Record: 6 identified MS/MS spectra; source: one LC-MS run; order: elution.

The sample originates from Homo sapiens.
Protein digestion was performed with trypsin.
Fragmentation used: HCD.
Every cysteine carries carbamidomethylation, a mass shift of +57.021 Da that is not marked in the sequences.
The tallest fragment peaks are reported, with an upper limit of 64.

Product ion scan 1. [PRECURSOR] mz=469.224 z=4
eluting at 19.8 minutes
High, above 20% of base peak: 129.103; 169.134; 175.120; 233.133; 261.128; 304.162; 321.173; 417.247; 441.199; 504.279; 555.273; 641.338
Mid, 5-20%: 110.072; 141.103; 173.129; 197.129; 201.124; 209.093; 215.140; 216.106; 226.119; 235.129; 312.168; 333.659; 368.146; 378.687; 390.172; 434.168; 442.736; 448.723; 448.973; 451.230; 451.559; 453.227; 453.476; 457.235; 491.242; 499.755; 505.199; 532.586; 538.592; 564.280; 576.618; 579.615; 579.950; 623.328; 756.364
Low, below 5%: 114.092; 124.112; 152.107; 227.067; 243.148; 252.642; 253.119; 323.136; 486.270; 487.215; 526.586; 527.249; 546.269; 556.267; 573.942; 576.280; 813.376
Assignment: M(+15.99)IEDNKENKDHSLER
Match confidence: 99%
Mods: oxidation on M1 | Calculated mass: 1872.8636 Da | Source protein: Tryptophan 5-hydroxylase 1 (TPH1, P17752) | Neutral mass: 1872.867 Da
Ion assignments:
a2	233.133
y4	504.279
b4-CH4SO	441.199
y3	417.247
y5	641.338
y1	175.120
y5^2	321.173
y2	304.162
b2	261.128
y9-H2O^2	555.273
b4	505.199
y11^3	457.235
y9^2	564.280
y8^2	499.755
y6	756.364
y13^3	538.592
parent-CH4SO^4 M+1	453.476
internal SL-CO	173.129
H immonium	110.072
y14^3 M+1	576.618
parent-CH4SO^4	453.227
y8-NH3^2	491.242
y5-H2O^2	312.168
b3	390.172
y6^2	378.687
b2-CH4SO	197.129
y7^2	442.736
y5-H2O	623.328
internal SL	201.124
y14^3	576.280
y4-H2O	486.270
y4^2	252.642
internal EDNK	487.215

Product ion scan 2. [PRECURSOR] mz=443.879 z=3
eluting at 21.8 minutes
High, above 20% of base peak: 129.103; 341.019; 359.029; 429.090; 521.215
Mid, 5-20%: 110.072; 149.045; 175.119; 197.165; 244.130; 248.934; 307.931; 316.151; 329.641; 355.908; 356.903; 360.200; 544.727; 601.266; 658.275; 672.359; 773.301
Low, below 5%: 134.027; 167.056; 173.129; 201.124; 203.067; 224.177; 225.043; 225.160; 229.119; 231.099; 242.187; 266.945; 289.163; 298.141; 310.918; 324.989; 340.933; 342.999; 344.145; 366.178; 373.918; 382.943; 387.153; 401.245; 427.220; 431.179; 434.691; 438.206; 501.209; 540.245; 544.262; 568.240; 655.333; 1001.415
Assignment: KISDLDHCAN(+0.98)R
Match confidence: 99%
Mods: deamidation on N10 | Calculated mass: 1328.6143 Da | Source protein: Tryptophan 5-hydroxylase 1 (TPH1, P17752) | Neutral mass: 1328.615 Da
Ion assignments:
y4	521.215
y5	658.275
H immonium	110.072
y9^2	544.727
y6	773.301
y1	175.119
internal ISD	316.151
y10^2	601.266
y5^2	329.641
b6	672.359
b4-NH3	427.220
b2-NH3	225.160
b6-NH3	655.333
internal SDLD	431.179
b2	242.187
internal ISD-H2O	298.141
y8^2	501.209
y8	1001.415
y6^2	387.153
internal DLD	344.145
parent-NH3^3	438.206
b2-H2O	224.177
y7-H2O^2	434.691
internal LDH	366.178

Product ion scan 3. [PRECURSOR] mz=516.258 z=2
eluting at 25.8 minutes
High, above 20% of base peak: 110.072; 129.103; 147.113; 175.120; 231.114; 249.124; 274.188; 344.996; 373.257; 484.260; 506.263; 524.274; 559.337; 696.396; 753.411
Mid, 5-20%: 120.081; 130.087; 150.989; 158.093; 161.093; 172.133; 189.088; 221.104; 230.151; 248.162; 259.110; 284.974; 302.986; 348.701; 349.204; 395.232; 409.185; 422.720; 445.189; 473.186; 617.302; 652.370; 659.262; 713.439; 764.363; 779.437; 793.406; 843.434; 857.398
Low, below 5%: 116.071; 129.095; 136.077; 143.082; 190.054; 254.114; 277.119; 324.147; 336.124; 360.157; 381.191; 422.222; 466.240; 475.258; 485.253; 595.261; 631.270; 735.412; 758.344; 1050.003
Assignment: TSM(+15.99)HWVVR
Match confidence: 99%
Mods: oxidation on M3 | Calculated mass: 1030.5018 Da | Source protein: DnaJ homolog subfamily C member 12 (DNAJC12, Q9UKB3) | Neutral mass: 1030.501 Da
Ion assignments:
y4	559.337
y5	696.396
y1	175.120
y3	373.257
parent-CH4SO^2	484.260
y2	274.188
H immonium	110.072
b2	189.088
y6-CH4SO	779.437
a2	161.093
a4	445.189
b5	659.262
b4-CH4SO	409.185
y6	843.434
b7-CH4SO	793.406
b4	473.186
y1-NH3	158.093
b7	857.398
y5^2	348.701
a5	631.270
b3	336.124
b5-CH4SO	595.261
y6^2	422.222
internal HW	324.147

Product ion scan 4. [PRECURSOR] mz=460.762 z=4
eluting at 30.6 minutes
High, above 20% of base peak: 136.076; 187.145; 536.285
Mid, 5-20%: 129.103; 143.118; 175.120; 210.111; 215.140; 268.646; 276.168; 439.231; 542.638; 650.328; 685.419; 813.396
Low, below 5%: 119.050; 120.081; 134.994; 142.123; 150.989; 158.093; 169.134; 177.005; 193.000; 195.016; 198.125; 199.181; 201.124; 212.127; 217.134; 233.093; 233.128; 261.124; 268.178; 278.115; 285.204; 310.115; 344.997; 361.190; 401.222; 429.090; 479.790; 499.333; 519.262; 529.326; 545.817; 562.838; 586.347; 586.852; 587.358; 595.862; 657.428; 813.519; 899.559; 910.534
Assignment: TIKRPFGVKYNPYTR
Match confidence: 99%
Mods: none | Calculated mass: 1839.0155 Da | Source protein: Tryptophan 5-hydroxylase 1 (TPH1, P17752) | Neutral mass: 1839.019 Da
Ion assignments:
a2	187.145
y4	536.285
Y immonium	136.076
y3	439.231
y5	650.328
b2	215.140
y2	276.168
y6	813.396
y13^3	542.638
y4^2	268.646
y1	175.120
internal YN	278.115
internal PY-CO	233.128
internal KR	285.204
internal KRPF	529.326
F immonium	120.081
b10^2	595.862
y4-NH3	519.262
b8	899.559
b4	499.333
b10-H2O^2	586.852
y1-NH3	158.093
internal PFGV	401.222
internal PY	261.124

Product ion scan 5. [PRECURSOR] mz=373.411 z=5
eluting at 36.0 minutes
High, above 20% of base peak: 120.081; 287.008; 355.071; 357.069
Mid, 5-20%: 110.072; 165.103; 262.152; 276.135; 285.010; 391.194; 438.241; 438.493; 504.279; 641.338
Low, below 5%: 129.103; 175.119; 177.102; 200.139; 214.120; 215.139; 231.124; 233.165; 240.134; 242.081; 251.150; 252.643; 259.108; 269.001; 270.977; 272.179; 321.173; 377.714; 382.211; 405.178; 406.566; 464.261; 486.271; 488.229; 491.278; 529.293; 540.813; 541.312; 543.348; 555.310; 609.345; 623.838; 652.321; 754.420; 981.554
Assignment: IFQEKHVNLLHIESR
Match confidence: 99%
Mods: none | Calculated mass: 1862.0163 Da | Source protein: Tryptophan 5-hydroxylase 1 (TPH1, P17752) | Neutral mass: 1862.019 Da
Ion assignments:
F immonium	120.081
y2	262.152
y3	391.194
y4	504.279
H immonium	110.072
y5	641.338
y5^2	321.173
a2	233.165
y6	754.420
y4-H2O	486.271
y4^2	252.643
y8^2	491.278
y10^2	609.345
y1	175.119
y9^2 M+1	541.312
y9^2	540.813
y6^2	377.714
b9^2	555.310
internal FQE	405.178
internal HVNL	464.261
y10^3	406.566
y8	981.554

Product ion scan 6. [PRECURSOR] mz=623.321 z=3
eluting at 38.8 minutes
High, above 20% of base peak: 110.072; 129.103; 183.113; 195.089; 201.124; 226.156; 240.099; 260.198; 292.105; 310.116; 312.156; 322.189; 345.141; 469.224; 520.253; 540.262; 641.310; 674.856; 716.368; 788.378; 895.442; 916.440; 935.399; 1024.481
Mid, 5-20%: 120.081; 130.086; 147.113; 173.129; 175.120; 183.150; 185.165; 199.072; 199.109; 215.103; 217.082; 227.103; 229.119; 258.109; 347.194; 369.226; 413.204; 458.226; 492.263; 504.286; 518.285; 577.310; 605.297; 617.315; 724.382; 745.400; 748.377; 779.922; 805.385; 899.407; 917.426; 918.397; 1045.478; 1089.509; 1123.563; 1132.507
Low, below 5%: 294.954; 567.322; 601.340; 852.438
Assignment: HGDPIPKVEFTEEEIK
Match confidence: 99%
Mods: none | Calculated mass: 1866.9363 Da | Source protein: Tryptophan 5-hydroxylase 1 (TPH1, P17752) | Neutral mass: 1866.941 Da
Ion assignments:
b3	310.116
b5	520.253
y1-H2O	129.103
y2	260.198
H immonium	110.072
b3-H2O	292.105
b2	195.089
y7	895.442
y8	1024.481
y11^2	674.856
y9	1123.563
y13^2	779.922
y1	147.113
y4	518.285
y6	748.377
b7	745.400
F immonium	120.081
b6	617.315
y1-NH3	130.086
internal KVEF	504.286
internal PKVEF	601.340